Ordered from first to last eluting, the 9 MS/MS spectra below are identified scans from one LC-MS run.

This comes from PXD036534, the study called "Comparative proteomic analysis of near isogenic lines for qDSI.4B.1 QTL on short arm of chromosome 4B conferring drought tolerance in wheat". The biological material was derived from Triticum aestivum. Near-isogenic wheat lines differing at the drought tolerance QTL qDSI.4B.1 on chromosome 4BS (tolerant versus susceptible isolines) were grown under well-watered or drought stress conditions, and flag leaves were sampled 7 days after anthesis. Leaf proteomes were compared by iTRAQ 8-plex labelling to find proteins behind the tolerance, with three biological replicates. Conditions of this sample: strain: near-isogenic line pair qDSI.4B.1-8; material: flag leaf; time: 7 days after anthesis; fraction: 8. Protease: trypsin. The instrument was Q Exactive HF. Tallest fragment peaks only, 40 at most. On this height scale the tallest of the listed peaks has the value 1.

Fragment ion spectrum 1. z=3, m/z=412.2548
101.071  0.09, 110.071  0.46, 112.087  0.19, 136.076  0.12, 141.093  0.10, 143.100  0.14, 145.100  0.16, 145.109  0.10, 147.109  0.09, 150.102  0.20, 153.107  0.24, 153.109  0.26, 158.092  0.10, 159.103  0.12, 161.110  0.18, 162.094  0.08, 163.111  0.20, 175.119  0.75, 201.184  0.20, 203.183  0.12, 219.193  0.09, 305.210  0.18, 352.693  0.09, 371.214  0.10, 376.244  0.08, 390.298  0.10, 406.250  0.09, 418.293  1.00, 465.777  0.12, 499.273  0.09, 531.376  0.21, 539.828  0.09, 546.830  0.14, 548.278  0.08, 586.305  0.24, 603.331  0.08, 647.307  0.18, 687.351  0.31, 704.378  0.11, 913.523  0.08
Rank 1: [+304.2054]-LITSQGRR
P(correct): 99%
Marked peaks:
101.071  0.09 [immonium Q], 110.071  0.46 [?], 112.087  0.19 [immonium R-NH3], 136.076  0.12 [?], 141.093  0.10 [?], 143.100  0.14 [?], 145.100  0.16 [?], 145.109  0.10 [?], 147.109  0.09 [?], 150.102  0.20 [?], 153.107  0.24 [?], 153.109  0.26 [?], 158.092  0.10 [y1-NH3+], 159.103  0.12 [?], 161.110  0.18 [?], 162.094  0.08 [?], 163.111  0.20 [?], 175.119  0.75 [y1+], 201.184  0.20 [?], 203.183  0.12 [?], 219.193  0.09 [?], 305.210  0.18 [intact tag], 352.693  0.09 [y6++], 371.214  0.10 [y3-NH3+], 376.244  0.08 [?], 390.298  0.10 [a1+], 406.250  0.09 [p-H2O+++], 418.293  1.00 [b1+], 465.777  0.12 [?], 499.273  0.09 [y4-NH3+], 531.376  0.21 [b2+], 539.828  0.09 [?], 546.830  0.14 [?], 548.278  0.08 [?], 586.305  0.24 [y5-NH3+], 603.331  0.08 [y5+], 647.307  0.18 [?], 687.351  0.31 [y6-NH3+], 704.378  0.11 [y6+], 913.523  0.08 [?]

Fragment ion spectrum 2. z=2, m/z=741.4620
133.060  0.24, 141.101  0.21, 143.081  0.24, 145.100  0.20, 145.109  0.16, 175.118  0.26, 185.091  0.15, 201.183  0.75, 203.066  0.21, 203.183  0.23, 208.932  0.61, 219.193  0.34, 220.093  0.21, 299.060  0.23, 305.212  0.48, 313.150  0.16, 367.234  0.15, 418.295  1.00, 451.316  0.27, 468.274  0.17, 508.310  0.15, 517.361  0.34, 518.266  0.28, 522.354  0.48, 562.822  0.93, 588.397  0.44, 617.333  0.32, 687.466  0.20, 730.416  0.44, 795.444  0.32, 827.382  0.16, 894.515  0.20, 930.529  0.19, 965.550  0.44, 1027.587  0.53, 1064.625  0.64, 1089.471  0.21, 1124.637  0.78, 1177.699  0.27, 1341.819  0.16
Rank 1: [+304.2054]-IVAVGTDAK[+304.2054]
P(correct): 99%
Marked peaks:
133.060  0.24 [?], 141.101  0.21 [?], 143.081  0.24 [?], 145.100  0.20 [?], 145.109  0.16 [?], 175.118  0.26 [?], 185.091  0.15 [?], 201.183  0.75 [?], 203.066  0.21 [?], 203.183  0.23 [?], 208.932  0.61 [?], 219.193  0.34 [?], 220.093  0.21 [?], 299.060  0.23 [?], 305.212  0.48 [intact tag], 313.150  0.16 [?], 367.234  0.15 [?], 418.295  1.00 [b1+], 451.316  0.27 [y1+], 468.274  0.17 [?], 508.310  0.15 [?], 517.361  0.34 [b2+], 518.266  0.28 [?], 522.354  0.48 [y2+], 562.822  0.93 [?], 588.397  0.44 [b3+], 617.333  0.32 [?], 687.466  0.20 [b4+], 730.416  0.44 [?], 795.444  0.32 [y5+], 827.382  0.16 [?], 894.515  0.20 [y6+], 930.529  0.19 [?], 965.550  0.44 [y7+], 1027.587  0.53 [?], 1064.625  0.64 [y8+], 1089.471  0.21 [?], 1124.637  0.78 [?], 1177.699  0.27 [?], 1341.819  0.16 [?]

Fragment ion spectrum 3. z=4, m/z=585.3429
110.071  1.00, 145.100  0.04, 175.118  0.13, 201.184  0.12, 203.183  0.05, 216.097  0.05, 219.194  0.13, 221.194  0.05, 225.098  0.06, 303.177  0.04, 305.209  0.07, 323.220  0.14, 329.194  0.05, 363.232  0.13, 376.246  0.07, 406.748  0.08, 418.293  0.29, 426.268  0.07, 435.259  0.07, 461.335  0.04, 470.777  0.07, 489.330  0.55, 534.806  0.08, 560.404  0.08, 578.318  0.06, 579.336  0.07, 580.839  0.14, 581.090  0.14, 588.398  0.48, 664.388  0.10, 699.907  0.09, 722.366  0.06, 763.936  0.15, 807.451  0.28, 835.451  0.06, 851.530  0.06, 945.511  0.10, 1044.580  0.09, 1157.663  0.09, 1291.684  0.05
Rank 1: [+304.2054]-LK[+304.2054]C[+45.9877]ASLQK[+304.2054]FGER
P(correct): 90%
Marked peaks:
110.071  1.00 [?], 145.100  0.04 [?], 175.118  0.13 [y1+], 201.184  0.12 [?], 203.183  0.05 [?], 216.097  0.05 [?], 219.194  0.13 [?], 221.194  0.05 [?], 225.098  0.06 [?], 303.177  0.04 [?], 305.209  0.07 [intact tag], 323.220  0.14 [?], 329.194  0.05 [?], 363.232  0.13 [?], 376.246  0.07 [?], 406.748  0.08 [?], 418.293  0.29 [b1+], 426.268  0.07 [?], 435.259  0.07 [?], 461.335  0.04 [?], 470.777  0.07 [y5++], 489.330  0.55 [?], 534.806  0.08 [y6++], 560.404  0.08 [?], 578.318  0.06 [?], 579.336  0.07 [b5++], 580.839  0.14 [p-H2O++++], 581.090  0.14 [p-NH3++++], 588.398  0.48 [?], 664.388  0.10 [?], 699.907  0.09 [b7++], 722.366  0.06 [?], 763.936  0.15 [?], 807.451  0.28 [?], 835.451  0.06 [?], 851.530  0.06 [?], 945.511  0.10 [?], 1044.580  0.09 [?], 1157.663  0.09 [b5+], 1291.684  0.05 [?]

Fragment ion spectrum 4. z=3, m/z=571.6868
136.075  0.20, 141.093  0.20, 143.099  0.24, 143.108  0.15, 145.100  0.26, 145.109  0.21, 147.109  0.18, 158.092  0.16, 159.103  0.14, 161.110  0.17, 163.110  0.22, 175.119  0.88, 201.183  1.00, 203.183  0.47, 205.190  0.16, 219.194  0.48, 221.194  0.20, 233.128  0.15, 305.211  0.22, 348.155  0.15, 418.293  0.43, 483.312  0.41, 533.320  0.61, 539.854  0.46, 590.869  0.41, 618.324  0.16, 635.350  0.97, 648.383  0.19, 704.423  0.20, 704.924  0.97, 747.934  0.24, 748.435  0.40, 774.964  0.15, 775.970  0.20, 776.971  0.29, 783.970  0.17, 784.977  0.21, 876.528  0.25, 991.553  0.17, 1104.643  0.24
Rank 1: [+304.2054]-IDK[+304.2054]LPYSIR
P(correct): 99%
Marked peaks:
136.075  0.20 [immonium Y], 141.093  0.20 [?], 143.099  0.24 [?], 143.108  0.15 [?], 145.100  0.26 [?], 145.109  0.21 [?], 147.109  0.18 [?], 158.092  0.16 [y1-NH3+], 159.103  0.14 [?], 161.110  0.17 [?], 163.110  0.22 [?], 175.119  0.88 [y1+], 201.183  1.00 [?], 203.183  0.47 [?], 205.190  0.16 [?], 219.194  0.48 [?], 221.194  0.20 [?], 233.128  0.15 [?], 305.211  0.22 [intact tag], 348.155  0.15 [internal-PYS], 418.293  0.43 [b1+], 483.312  0.41 [b3++], 533.320  0.61 [b2+], 539.854  0.46 [b4++], 590.869  0.41 [y7++], 618.324  0.16 [y5-NH3+], 635.350  0.97 [y5+], 648.383  0.19 [y8++], 704.423  0.20 [b7-H2O++], 704.924  0.97 [b7-NH3++], 747.934  0.24 [?], 748.435  0.40 [y6+], 774.964  0.15 [?], 775.970  0.20 [?], 776.971  0.29 [?], 783.970  0.17 [?], 784.977  0.21 [?], 876.528  0.25 [?], 991.553  0.17 [?], 1104.643  0.24 [?]

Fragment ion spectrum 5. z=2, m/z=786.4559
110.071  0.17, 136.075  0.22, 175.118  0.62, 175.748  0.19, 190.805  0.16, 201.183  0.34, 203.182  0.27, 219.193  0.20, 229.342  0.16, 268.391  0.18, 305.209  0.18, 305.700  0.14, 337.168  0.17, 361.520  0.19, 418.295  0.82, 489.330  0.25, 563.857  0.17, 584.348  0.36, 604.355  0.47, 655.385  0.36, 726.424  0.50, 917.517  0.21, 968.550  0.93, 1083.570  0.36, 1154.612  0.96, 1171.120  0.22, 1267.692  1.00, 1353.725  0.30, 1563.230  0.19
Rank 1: [+304.2054]-LADLEAAPAAVAR
P(correct): 99%
Marked peaks:
110.071  0.17 [?], 136.075  0.22 [?], 175.118  0.62 [y1+], 175.748  0.19 [?], 190.805  0.16 [?], 201.183  0.34 [?], 203.182  0.27 [?], 219.193  0.20 [?], 229.342  0.16 [?], 268.391  0.18 [?], 305.209  0.18 [intact tag], 305.700  0.14 [?], 337.168  0.17 [?], 361.520  0.19 [?], 418.295  0.82 [b1+], 489.330  0.25 [b2+], 563.857  0.17 [?], 584.348  0.36 [y6+], 604.355  0.47 [b3+], 655.385  0.36 [y7+], 726.424  0.50 [y8+], 917.517  0.21 [b6+], 968.550  0.93 [y10+], 1083.570  0.36 [y11+], 1154.612  0.96 [y12+], 1171.120  0.22 [?], 1267.692  1.00 [?], 1353.725  0.30 [?], 1563.230  0.19 [?]

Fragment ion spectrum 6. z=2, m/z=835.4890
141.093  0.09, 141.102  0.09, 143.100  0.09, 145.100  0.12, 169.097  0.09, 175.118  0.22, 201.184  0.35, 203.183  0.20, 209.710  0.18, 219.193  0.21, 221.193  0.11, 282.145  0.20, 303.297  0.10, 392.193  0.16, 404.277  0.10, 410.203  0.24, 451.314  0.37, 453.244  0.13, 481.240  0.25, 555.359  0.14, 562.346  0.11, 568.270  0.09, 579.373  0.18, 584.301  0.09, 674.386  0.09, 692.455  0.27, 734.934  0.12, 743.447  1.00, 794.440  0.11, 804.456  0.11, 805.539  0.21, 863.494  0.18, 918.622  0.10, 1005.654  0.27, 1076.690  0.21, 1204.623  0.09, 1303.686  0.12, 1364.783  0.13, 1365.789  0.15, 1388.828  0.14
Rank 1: [+42.0106]-AAPPSQASLLLQK[+304.2054]
P(correct): 99%
Marked peaks:
141.093  0.09 [?], 141.102  0.09 [internal-AP-CO], 143.100  0.09 [?], 145.100  0.12 [?], 169.097  0.09 [internal-AP], 175.118  0.22 [?], 201.184  0.35 [?], 203.183  0.20 [?], 209.710  0.18 [?], 219.193  0.21 [?], 221.193  0.11 [?], 282.145  0.20 [b3+], 303.297  0.10 [?], 392.193  0.16 [?], 404.277  0.10 [?], 410.203  0.24 [internal-PPSQ], 451.314  0.37 [y1+], 453.244  0.13 [?], 481.240  0.25 [internal-PPSQA], 555.359  0.14 [?], 562.346  0.11 [y2-NH3+], 568.270  0.09 [internal-PPSQAS], 579.373  0.18 [y2+], 584.301  0.09 [internal-PSQASL], 674.386  0.09 [?], 692.455  0.27 [y3+], 734.934  0.12 [y11-NH3++], 743.447  1.00 [y11++], 794.440  0.11 [?], 804.456  0.11 [?], 805.539  0.21 [y4+], 863.494  0.18 [?], 918.622  0.10 [y5+], 1005.654  0.27 [y6+], 1076.690  0.21 [y7+], 1204.623  0.09 [?], 1303.686  0.12 [?], 1364.783  0.13 [?], 1365.789  0.15 [?], 1388.828  0.14 [y10+]

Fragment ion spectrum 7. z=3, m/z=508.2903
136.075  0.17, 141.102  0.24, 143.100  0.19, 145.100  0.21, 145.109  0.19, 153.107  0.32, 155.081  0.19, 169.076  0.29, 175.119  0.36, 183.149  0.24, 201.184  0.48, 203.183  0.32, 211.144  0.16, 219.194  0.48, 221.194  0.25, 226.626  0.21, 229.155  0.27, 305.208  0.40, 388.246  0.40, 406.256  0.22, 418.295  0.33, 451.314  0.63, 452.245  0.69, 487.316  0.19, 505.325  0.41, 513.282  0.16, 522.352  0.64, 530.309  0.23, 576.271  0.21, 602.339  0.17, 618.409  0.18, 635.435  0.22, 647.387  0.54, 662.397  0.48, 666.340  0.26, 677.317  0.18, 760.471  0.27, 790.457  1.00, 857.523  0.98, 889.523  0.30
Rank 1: [+304.2054]-M[+15.9949]VDPLYRVPL
P(correct): 99%
Marked peaks:
136.075  0.17 [immonium Y], 141.102  0.24 [?], 143.100  0.19 [?], 145.100  0.21 [?], 145.109  0.19 [?], 153.107  0.32 [?], 155.081  0.19 [?], 169.076  0.29 [?], 175.119  0.36 [?], 183.149  0.24 [?], 201.184  0.48 [?], 203.183  0.32 [?], 211.144  0.16 [y2-H2O+], 219.194  0.48 [?], 221.194  0.25 [?], 226.626  0.21 [?], 229.155  0.27 [y2+], 305.208  0.40 [?], 388.246  0.40 [?], 406.256  0.22 [?], 418.295  0.33 [?], 451.314  0.63 [?], 452.245  0.69 [b1+], 487.316  0.19 [b2-CH4SO+], 505.325  0.41 [?], 513.282  0.16 [?], 522.352  0.64 [?], 530.309  0.23 [internal-PLYR], 576.271  0.21 [?], 602.339  0.17 [?], 618.409  0.18 [?], 635.435  0.22 [?], 647.387  0.54 [y5+], 662.397  0.48 [?], 666.340  0.26 [b3+], 677.317  0.18 [?], 760.471  0.27 [y6+], 790.457  1.00 [?], 857.523  0.98 [y7+], 889.523  0.30 [?]

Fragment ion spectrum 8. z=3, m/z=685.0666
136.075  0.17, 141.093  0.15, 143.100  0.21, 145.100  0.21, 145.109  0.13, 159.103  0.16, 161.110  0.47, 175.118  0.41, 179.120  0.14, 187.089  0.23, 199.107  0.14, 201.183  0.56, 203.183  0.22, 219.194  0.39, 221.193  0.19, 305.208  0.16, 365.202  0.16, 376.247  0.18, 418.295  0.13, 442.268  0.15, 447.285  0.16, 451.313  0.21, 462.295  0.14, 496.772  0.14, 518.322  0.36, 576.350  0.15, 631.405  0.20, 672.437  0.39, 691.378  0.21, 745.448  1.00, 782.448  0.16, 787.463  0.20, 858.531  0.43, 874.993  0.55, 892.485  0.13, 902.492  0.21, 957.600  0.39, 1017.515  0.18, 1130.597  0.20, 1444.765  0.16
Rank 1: [+304.2054]-WK[+304.2054]LDDDISIIAR
P(correct): 99%
Marked peaks:
136.075  0.17 [?], 141.093  0.15 [?], 143.100  0.21 [?], 145.100  0.21 [?], 145.109  0.13 [?], 159.103  0.16 [?], 161.110  0.47 [?], 175.118  0.41 [y1+], 179.120  0.14 [?], 187.089  0.23 [?], 199.107  0.14 [?], 201.183  0.56 [?], 203.183  0.22 [?], 219.194  0.39 [?], 221.193  0.19 [?], 305.208  0.16 [intact tag], 365.202  0.16 [?], 376.247  0.18 [?], 418.295  0.13 [?], 442.268  0.15 [?], 447.285  0.16 [?], 451.313  0.21 [?], 462.295  0.14 [b2++], 496.772  0.14 [?], 518.322  0.36 [?], 576.350  0.15 [b4++], 631.405  0.20 [?], 672.437  0.39 [y6+], 691.378  0.21 [b6++], 745.448  1.00 [?], 782.448  0.16 [?], 787.463  0.20 [y7+], 858.531  0.43 [?], 874.993  0.55 [?], 892.485  0.13 [?], 902.492  0.21 [y8+], 957.600  0.39 [?], 1017.515  0.18 [y9+], 1130.597  0.20 [y10+], 1444.765  0.16 [?]

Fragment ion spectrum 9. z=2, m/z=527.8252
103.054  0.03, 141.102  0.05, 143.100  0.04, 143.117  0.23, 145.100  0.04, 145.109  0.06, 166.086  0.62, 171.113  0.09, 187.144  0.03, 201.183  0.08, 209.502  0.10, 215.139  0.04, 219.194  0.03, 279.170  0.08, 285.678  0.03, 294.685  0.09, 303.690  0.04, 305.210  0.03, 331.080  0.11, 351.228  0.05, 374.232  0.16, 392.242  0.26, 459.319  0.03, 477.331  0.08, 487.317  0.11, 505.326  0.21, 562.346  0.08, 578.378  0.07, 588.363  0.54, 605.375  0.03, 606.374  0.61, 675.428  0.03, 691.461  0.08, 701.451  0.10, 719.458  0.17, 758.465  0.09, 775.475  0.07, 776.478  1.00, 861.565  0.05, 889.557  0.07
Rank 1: [+304.2054]-SLTLGLF
P(correct): 90%
Also possible: [+304.2054]-SITLGIF (5%)
I/L variants: identical fragment masses.
Marked peaks (first sequence):
103.054  0.03 [?], 141.102  0.05 [?], 143.100  0.04 [?], 143.117  0.23 [internal-LG-CO], 145.100  0.04 [?], 145.109  0.06 [?], 166.086  0.62 [y1+], 171.113  0.09 [internal-LG], 187.144  0.03 [internal-LT-CO], 201.183  0.08 [?], 209.502  0.10 [?], 215.139  0.04 [internal-LT], 219.194  0.03 [?], 279.170  0.08 [y2+], 285.678  0.03 [?], 294.685  0.09 [?], 303.690  0.04 [?], 305.210  0.03 [intact tag], 331.080  0.11 [?], 351.228  0.05 [?], 374.232  0.16 [?], 392.242  0.26 [b1+], 459.319  0.03 [?], 477.331  0.08 [a2+], 487.317  0.11 [b2-H2O+], 505.326  0.21 [b2+], 562.346  0.08 [?], 578.378  0.07 [a3+], 588.363  0.54 [b3-H2O+], 605.375  0.03 [?], 606.374  0.61 [b3+], 675.428  0.03 [?], 691.461  0.08 [a4+], 701.451  0.10 [b4-H2O+], 719.458  0.17 [b4+], 758.465  0.09 [b5-H2O+], 775.475  0.07 [?], 776.478  1.00 [b5+], 861.565  0.05 [a6+], 889.557  0.07 [b6+]